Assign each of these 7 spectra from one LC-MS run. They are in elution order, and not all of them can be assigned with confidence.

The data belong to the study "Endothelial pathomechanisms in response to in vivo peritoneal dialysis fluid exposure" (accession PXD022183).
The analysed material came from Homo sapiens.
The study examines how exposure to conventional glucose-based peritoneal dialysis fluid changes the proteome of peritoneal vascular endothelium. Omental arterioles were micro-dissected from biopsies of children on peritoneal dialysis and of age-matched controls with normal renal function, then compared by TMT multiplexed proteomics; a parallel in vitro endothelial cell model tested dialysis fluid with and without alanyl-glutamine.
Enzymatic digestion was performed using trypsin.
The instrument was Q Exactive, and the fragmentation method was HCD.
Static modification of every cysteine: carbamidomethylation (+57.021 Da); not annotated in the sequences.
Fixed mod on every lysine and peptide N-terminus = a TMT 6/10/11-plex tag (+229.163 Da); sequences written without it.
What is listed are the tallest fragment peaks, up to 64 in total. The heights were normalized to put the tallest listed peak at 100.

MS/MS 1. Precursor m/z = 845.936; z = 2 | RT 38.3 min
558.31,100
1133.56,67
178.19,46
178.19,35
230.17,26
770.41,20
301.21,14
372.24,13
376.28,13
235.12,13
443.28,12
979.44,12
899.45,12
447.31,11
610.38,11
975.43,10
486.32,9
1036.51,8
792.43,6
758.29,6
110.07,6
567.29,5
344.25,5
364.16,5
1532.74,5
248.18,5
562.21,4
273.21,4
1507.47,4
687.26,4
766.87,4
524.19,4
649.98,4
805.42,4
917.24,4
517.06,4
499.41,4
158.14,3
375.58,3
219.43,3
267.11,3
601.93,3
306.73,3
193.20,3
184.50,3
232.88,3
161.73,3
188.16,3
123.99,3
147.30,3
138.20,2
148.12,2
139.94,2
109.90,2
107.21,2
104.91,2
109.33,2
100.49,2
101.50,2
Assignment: AAADPHECYAK (99%)
Precursor neutral mass: 1689.857 Da
Peak assignments:
558.31,100 b4
1133.56,67 y7
178.19,46 unassigned
178.19,35 unassigned
230.17,26 tag ion
770.41,20 y4
301.21,14 b1
372.24,13 b2
376.28,13 y1
235.12,13 int(PH)
443.28,12 b3
979.44,12 unassigned
899.45,12 y5
447.31,11 y2
610.38,11 y3
975.43,10 unassigned
486.32,9 unassigned
1036.51,8 y6
792.43,6 b6
758.29,6 int(PHECYA)
110.07,6 immonium H
567.29,5 y7^2+
344.25,5 a2
364.16,5 int(PHE)
1532.74,5 unassigned
248.18,5 unassigned
562.21,4 unassigned
273.21,4 a1
1507.47,4 unassigned
687.26,4 int(PHECY)
766.87,4 unassigned
524.19,4 int(PHEC)
649.98,4 unassigned
805.42,4 unassigned
917.24,4 unassigned
517.06,4 unassigned
499.41,4 unassigned
158.14,3 unassigned
375.58,3 unassigned
219.43,3 unassigned
267.11,3 int(HE)
601.93,3 unassigned
306.73,3 unassigned
193.20,3 unassigned
184.50,3 unassigned
232.88,3 unassigned
161.73,3 unassigned
188.16,3 unassigned
123.99,3 unassigned
147.30,3 unassigned
138.20,2 unassigned
148.12,2 unassigned
139.94,2 unassigned
109.90,2 unassigned
107.21,2 unassigned
104.91,2 unassigned
109.33,2 unassigned
100.49,2 unassigned
101.50,2 unassigned

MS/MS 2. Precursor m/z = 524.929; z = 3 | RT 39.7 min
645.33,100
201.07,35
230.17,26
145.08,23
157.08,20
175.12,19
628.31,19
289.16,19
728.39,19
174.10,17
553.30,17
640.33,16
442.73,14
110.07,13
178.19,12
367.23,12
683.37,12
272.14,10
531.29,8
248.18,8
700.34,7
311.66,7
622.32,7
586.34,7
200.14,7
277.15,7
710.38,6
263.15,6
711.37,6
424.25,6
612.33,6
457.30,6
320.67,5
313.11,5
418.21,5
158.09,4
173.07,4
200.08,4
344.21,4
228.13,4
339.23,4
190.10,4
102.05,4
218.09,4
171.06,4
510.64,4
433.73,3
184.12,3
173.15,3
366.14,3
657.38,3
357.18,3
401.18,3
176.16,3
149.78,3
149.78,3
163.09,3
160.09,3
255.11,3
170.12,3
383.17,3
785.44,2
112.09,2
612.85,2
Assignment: HGESTWNLENR selected as M+1 (90%)
Precursor neutral mass: 1571.765 Da (M+1 peak)
Peak assignments:
645.33,100 y5
201.07,35 unassigned
230.17,26 tag ion
145.08,23 unassigned
157.08,20 unassigned
175.12,19 y1
628.31,19 y5-NH3
289.16,19 y2
728.39,19 unassigned
174.10,17 unassigned
553.30,17 b3
640.33,16 b4
442.73,14 unassigned
110.07,13 immonium H
178.19,12 unassigned
367.23,12 b1
683.37,12 unassigned
272.14,10 y2-NH3
531.29,8 y4
248.18,8 unassigned
700.34,7 unassigned
311.66,7 b4-H2O^2+
622.32,7 b4-H2O
586.34,7 unassigned
200.14,7 int(NL-CO)
277.15,7 b3^2+
710.38,6 unassigned
263.15,6 unassigned
711.37,6 unassigned
424.25,6 b2
612.33,6 a4
457.30,6 unassigned
320.67,5 b4^2+
313.11,5 unassigned
418.21,5 y3
158.09,4 y1-NH3
173.07,4 unassigned
200.08,4 unassigned
344.21,4 unassigned
228.13,4 int(NL)
339.23,4 a1
190.10,4 unassigned
102.05,4 immonium E
218.09,4 unassigned
171.06,4 unassigned
510.64,4 unassigned
433.73,3 unassigned
184.12,3 b1^2+
173.15,3 unassigned
366.14,3 unassigned
657.38,3 unassigned
357.18,3 int(NLE)
401.18,3 y3-NH3
176.16,3 unassigned
149.78,3 unassigned
149.78,3 unassigned
163.09,3 unassigned
160.09,3 unassigned
255.11,3 unassigned
170.12,3 unassigned
383.17,3 unassigned
785.44,2 unassigned
112.09,2 immonium R-NH3
612.85,2 unassigned

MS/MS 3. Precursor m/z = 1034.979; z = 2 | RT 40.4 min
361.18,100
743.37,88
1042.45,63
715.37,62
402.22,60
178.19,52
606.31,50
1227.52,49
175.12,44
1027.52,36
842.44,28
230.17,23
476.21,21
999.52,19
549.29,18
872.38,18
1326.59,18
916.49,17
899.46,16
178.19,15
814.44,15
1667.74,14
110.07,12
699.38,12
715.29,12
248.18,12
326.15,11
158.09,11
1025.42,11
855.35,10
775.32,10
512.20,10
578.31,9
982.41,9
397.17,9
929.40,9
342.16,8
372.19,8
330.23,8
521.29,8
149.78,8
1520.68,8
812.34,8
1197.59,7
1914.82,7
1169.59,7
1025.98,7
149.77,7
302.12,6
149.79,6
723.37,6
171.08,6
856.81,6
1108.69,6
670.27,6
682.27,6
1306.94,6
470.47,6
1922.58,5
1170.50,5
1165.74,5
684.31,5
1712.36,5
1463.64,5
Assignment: GDFGHVGQP[Oxidation]GPP[Oxidation]GEDGER (75%)
Precursor neutral mass: 2067.943 Da
Peak assignments:
361.18,100 y3
743.37,88 b5
1042.45,63 y10
715.37,62 a5
402.22,60 b2
178.19,52 unassigned
606.31,50 b4
1227.52,49 y12
175.12,44 y1
1027.52,36 b8
842.44,28 b6
230.17,23 tag ion
476.21,21 y4
999.52,19 a8
549.29,18 b3
872.38,18 y8
1326.59,18 y13
916.49,17 unassigned
899.46,16 b7
178.19,15 unassigned
814.44,15 a6
1667.74,14 y16
110.07,12 immonium H
699.38,12 unassigned
715.29,12 unassigned
248.18,12 unassigned
326.15,11 unassigned
158.09,11 y1-NH3
1025.42,11 y10-NH3
855.35,10 y8-NH3
775.32,10 y7
512.20,10 int(PP[Oxidation]GED)
578.31,9 a4
982.41,9 unassigned
397.17,9 int(PP[Oxidation]GE)
929.40,9 y9
342.16,8 int(FGH)
372.19,8 unassigned
330.23,8 unassigned
521.29,8 a3
149.78,8 unassigned
1520.68,8 y15
812.34,8 unassigned
1197.59,7 b10
1914.82,7 unassigned
1169.59,7 a10
1025.98,7 prec-H2O^2+
149.77,7 unassigned
302.12,6 unassigned
149.79,6 unassigned
723.37,6 unassigned
171.08,6 int(P[Oxidation]G)
856.81,6 unassigned
1108.69,6 unassigned
670.27,6 unassigned
682.27,6 unassigned
1306.94,6 unassigned
470.47,6 unassigned
1922.58,5 unassigned
1170.50,5 y11
1165.74,5 unassigned
684.31,5 unassigned
1712.36,5 unassigned
1463.64,5 unassigned

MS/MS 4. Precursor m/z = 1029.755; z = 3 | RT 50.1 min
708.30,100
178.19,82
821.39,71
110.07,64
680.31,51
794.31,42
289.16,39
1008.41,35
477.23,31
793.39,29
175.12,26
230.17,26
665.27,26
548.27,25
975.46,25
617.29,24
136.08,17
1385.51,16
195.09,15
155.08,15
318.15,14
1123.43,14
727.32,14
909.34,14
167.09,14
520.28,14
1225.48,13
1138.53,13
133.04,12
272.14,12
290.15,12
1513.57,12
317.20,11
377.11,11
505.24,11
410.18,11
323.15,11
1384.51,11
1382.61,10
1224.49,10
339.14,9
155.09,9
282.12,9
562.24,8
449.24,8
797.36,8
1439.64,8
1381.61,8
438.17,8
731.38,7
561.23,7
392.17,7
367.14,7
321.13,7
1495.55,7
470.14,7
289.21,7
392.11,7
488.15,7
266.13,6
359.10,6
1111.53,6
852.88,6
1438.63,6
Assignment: SCACLPGYAGDGHQCTDVDECSENR (99%)
Precursor neutral mass: 3086.243 Da
Peak assignments:
708.30,100 b4
178.19,82 unassigned
821.39,71 b5
110.07,64 immonium H
680.31,51 a4
794.31,42 y6
289.16,39 y2
1008.41,35 y8
477.23,31 b2
793.39,29 a5
175.12,26 y1
230.17,26 tag ion
665.27,26 y5
548.27,25 b3
975.46,25 b7
617.29,24 unassigned
136.08,17 immonium Y
1385.51,16 y11 13C
195.09,15 int(GH)
155.08,15 int(PG)
318.15,14 int(PGY)
1123.43,14 y9
727.32,14 unassigned
909.34,14 y7
167.09,14 int(GH-CO)
520.28,14 a3
1225.48,13 y10 13C
1138.53,13 b8
133.04,12 immonium C(cam)
272.14,12 y2-NH3
290.15,12 unassigned
1513.57,12 unassigned
317.20,11 b1
377.11,11 int(CTD)
505.24,11 y4
410.18,11 unassigned
323.15,11 int(GHQ)
1384.51,11 y11
1382.61,10 b11 13C
1224.49,10 y10
339.14,9 unassigned
155.09,9 unassigned
282.12,9 unassigned
562.24,8 unassigned
449.24,8 a2
797.36,8 unassigned
1439.64,8 b12 13C
1381.61,8 b11
438.17,8 int(DGHQ)
731.38,7 unassigned
561.23,7 int(PGYAGD)
392.17,7 unassigned
367.14,7 int(GDGH)
321.13,7 unassigned
1495.55,7 y12-NH3
470.14,7 unassigned
289.21,7 a1
392.11,7 int(CAC)
488.15,7 unassigned
266.13,6 int(HQ)
359.10,6 int(CTD-H2O)
1111.53,6 unassigned
852.88,6 unassigned
1438.63,6 b12

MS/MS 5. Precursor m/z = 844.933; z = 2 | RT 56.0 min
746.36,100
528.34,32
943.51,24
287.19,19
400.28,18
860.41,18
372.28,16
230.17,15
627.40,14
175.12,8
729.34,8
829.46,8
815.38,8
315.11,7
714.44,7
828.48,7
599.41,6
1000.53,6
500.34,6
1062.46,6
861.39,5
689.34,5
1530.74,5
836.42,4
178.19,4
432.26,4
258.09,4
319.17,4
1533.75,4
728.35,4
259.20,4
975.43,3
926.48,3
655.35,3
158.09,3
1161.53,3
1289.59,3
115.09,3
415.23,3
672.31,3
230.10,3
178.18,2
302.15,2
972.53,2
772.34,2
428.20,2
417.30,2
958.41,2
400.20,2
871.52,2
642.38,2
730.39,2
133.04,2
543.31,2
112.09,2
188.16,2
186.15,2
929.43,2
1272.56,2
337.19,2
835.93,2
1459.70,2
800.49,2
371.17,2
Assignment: GIQVSNN[Deamidated]GPCLGSR (99%)
Precursor neutral mass: 1687.851 Da
Peak assignments:
746.36,100 y7
528.34,32 b3
943.51,24 b7
287.19,19 b1
400.28,18 b2
860.41,18 unassigned
372.28,16 a2
230.17,15 tag ion
627.40,14 b4
175.12,8 y1
729.34,8 y7-NH3
829.46,8 unassigned
815.38,8 unassigned
315.11,7 int(GPC)
714.44,7 b5
828.48,7 b6
599.41,6 a4
1000.53,6 b8
500.34,6 a3
1062.46,6 y10
861.39,5 y8
689.34,5 y6
1530.74,5 unassigned
836.42,4 prec-NH3^2+
178.19,4 unassigned
432.26,4 y4
258.09,4 int(PC)
319.17,4 y3
1533.75,4 unassigned
728.35,4 y7-H2O
259.20,4 a1
975.43,3 y9
926.48,3 b7-NH3
655.35,3 unassigned
158.09,3 y1-NH3
1161.53,3 y11
1289.59,3 y12
115.09,3 unassigned
415.23,3 y4-NH3
672.31,3 y6-NH3
230.10,3 int(PC-CO)
178.18,2 unassigned
302.15,2 y3-NH3
972.53,2 a8
772.34,2 unassigned
428.20,2 int(GPCL)
417.30,2 unassigned
958.41,2 y9-NH3
400.20,2 unassigned
871.52,2 unassigned
642.38,2 unassigned
730.39,2 unassigned
133.04,2 immonium C(cam)
543.31,2 unassigned
112.09,2 immonium R-NH3
188.16,2 unassigned
186.15,2 unassigned
929.43,2 unassigned
1272.56,2 y12-NH3
337.19,2 unassigned
835.93,2 prec-H2O^2+
1459.70,2 unassigned
800.49,2 a6
371.17,2 int(PCL)

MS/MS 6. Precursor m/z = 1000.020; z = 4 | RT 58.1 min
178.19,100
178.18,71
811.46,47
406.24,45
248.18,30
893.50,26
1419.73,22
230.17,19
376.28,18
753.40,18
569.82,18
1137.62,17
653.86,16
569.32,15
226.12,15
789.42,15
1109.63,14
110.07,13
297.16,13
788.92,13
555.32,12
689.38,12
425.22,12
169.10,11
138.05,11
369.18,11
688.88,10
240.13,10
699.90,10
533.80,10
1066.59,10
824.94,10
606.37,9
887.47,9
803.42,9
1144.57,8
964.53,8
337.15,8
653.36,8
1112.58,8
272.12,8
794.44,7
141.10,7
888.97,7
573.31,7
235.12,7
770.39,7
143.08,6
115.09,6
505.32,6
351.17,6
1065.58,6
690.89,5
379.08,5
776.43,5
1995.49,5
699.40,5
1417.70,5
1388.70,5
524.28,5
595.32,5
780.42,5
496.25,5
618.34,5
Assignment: ARPAADPTGAPAAEAAQPQAQVAAHPEQTAPW[Trp->Kynurenin]TEK (40%)
Precursor neutral mass: 3996.051 Da
Peak assignments:
178.19,100 unassigned
178.18,71 unassigned
811.46,47 b6
406.24,45 b6^2+
248.18,30 unassigned
893.50,26 y5
1419.73,22 y10
230.17,19 tag ion
376.28,18 y1
753.40,18 b14^2+
569.82,18 b10^2+ 13C
1137.62,17 b10
653.86,16 unassigned
569.32,15 b10^2+
226.12,15 int(GAP)
789.42,15 b15^2+ 13C
1109.63,14 a10
110.07,13 immonium H
297.16,13 int(AQP)
788.92,13 b15^2+
555.32,12 unassigned
689.38,12 b13^2+ 13C
425.22,12 int(AQPQ)
169.10,11 unassigned
138.05,11 unassigned
369.18,11 int(PAAE)
688.88,10 b13^2+
240.13,10 int(PAA)
699.90,10 unassigned
533.80,10 b9^2+
1066.59,10 b9
824.94,10 unassigned
606.37,9 y3
887.47,9 unassigned
803.42,9 unassigned
1144.57,8 unassigned
964.53,8 y6
337.15,8 unassigned
653.36,8 b12^2+
1112.58,8 unassigned
272.12,8 int(AAE)
794.44,7 b6-NH3
141.10,7 unassigned
888.97,7 unassigned
573.31,7 unassigned
235.12,7 unassigned
770.39,7 y11-NH3^2+
143.08,6 unassigned
115.09,6 unassigned
505.32,6 y2
351.17,6 unassigned
1065.58,6 y7
690.89,5 unassigned
379.08,5 unassigned
776.43,5 unassigned
1995.49,5 unassigned
699.40,5 unassigned
1417.70,5 unassigned
1388.70,5 unassigned
524.28,5 int(PQAQV)
595.32,5 int(PQAQVA)
780.42,5 unassigned
496.25,5 unassigned
618.34,5 unassigned

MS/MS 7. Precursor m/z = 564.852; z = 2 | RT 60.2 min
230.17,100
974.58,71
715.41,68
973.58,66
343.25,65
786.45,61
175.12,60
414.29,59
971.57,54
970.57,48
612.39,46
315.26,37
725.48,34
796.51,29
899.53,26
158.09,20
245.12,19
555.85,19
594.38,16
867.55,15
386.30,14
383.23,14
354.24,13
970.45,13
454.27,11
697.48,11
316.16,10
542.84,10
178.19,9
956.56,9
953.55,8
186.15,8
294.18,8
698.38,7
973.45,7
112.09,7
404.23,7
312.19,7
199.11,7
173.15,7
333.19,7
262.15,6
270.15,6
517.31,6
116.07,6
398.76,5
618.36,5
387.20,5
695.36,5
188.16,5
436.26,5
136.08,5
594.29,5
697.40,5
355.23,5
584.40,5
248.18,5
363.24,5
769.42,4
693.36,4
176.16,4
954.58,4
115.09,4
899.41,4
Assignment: LAPTLAASR (99%)
Precursor neutral mass: 1127.689 Da
Peak assignments:
230.17,100 tag ion
974.58,71 unassigned
715.41,68 y7
973.58,66 unassigned
343.25,65 b1
786.45,61 y8
175.12,60 y1
414.29,59 b2
971.57,54 unassigned
970.57,48 unassigned
612.39,46 b4
315.26,37 a1
725.48,34 b5
796.51,29 b6
899.53,26 unassigned
158.09,20 y1-NH3
245.12,19 y2-NH3
555.85,19 prec-H2O^2+
594.38,16 b4-H2O
867.55,15 b7
386.30,14 a2
383.23,14 int(APTL)
354.24,13 unassigned
970.45,13 unassigned
454.27,11 int(PTLAA)
697.48,11 a5
316.16,10 y3-NH3
542.84,10 unassigned
178.19,9 unassigned
956.56,9 unassigned
953.55,8 unassigned
186.15,8 unassigned
294.18,8 int(PTL-H2O)
698.38,7 y7-NH3
973.45,7 unassigned
112.09,7 immonium R-NH3
404.23,7 y4
312.19,7 int(PTL)
199.11,7 int(PT)
173.15,7 unassigned
333.19,7 y3
262.15,6 y2
270.15,6 int(APT)
517.31,6 y5
116.07,6 unassigned
398.76,5 unassigned
618.36,5 y6
387.20,5 y4-NH3
695.36,5 unassigned
188.16,5 unassigned
436.26,5 unassigned
136.08,5 unassigned
594.29,5 unassigned
697.40,5 y7-H2O
355.23,5 unassigned
584.40,5 a4
248.18,5 unassigned
363.24,5 unassigned
769.42,4 y8-NH3
693.36,4 unassigned
176.16,4 unassigned
954.58,4 b8
115.09,4 unassigned
899.41,4 unassigned